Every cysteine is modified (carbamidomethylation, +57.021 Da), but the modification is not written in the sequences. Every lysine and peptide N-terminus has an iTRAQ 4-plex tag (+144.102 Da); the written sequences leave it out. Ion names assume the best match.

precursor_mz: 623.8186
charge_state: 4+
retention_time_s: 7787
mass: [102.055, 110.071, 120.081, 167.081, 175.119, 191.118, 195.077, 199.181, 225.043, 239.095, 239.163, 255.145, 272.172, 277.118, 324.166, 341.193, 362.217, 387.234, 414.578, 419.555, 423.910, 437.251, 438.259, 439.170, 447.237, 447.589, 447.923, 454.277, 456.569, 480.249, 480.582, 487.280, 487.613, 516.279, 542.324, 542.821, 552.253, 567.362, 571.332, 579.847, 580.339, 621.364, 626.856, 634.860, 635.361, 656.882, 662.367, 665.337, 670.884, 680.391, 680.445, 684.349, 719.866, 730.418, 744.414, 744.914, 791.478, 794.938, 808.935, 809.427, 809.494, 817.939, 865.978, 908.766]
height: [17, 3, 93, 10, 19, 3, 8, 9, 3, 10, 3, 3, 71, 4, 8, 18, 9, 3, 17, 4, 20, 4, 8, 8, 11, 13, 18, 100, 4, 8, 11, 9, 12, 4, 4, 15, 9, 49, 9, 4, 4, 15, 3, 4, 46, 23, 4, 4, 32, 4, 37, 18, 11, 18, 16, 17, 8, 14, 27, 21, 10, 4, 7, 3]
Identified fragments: {"y1 +R": 175.12, "y2 +P": 272.17, "y3 +S[Phospho]": 439.17, "y4 +L": 552.25, "y5 +I": 665.34, "b2 +EL": 387.23, "b3 +E": 516.28, "b9^2": 684.35, "b9^3": 456.57, "b10^2 +A": 719.87, "b10^3": 480.25, "y2-NH3": 255.15, "y3-H3PO4": 341.19, "y4-H3PO4": 454.28, "y5-H3PO4": 567.36, "y5-H2O^2": 324.17, "y6-H3PO4": 680.45, "y7-H3PO4": 809.49, "b7-H3PO4^2": 542.82, "b8-H3PO4^2": 571.33, "b9-H3PO4^2": 635.36, "b10-H3PO4^2": 670.88, "b11-H3PO4^2": 744.41, "b12-H3PO4^2": 808.94, "internal FE": 277.12, "Imm-E": 102.06, "Imm-F": 120.08, "b10^3+i": 480.58, "b11-H3PO4^2+i": 744.91}
Peptide: ELEKRAS[Phospho]GQAFELILS[Phospho]PR - almost certain, 99%
Mods: phosphorylation on S7 and phosphorylation on S16 | Calculated mass: 2491.2481 Da | Mass error: -1.1 ppm | Intensity explained: 68% | Bonds covered: 9 of 17 | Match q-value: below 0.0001 | Source protein: Stathmin (Stmn1, P54227) | Position in protein: 10-27 | Protein's organism: Mus musculus | Order not shown by the fragments: E1-L2, K4-Q9, F11-L13

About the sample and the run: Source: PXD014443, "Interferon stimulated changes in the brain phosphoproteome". Taxon: Mus musculus. Sample details: material: primary astrocytes; extract: singly phosphorylated peptides; fraction: 2. Peptides were generated by digestion with trypsin. The instrument in this experiment was Q Exactive.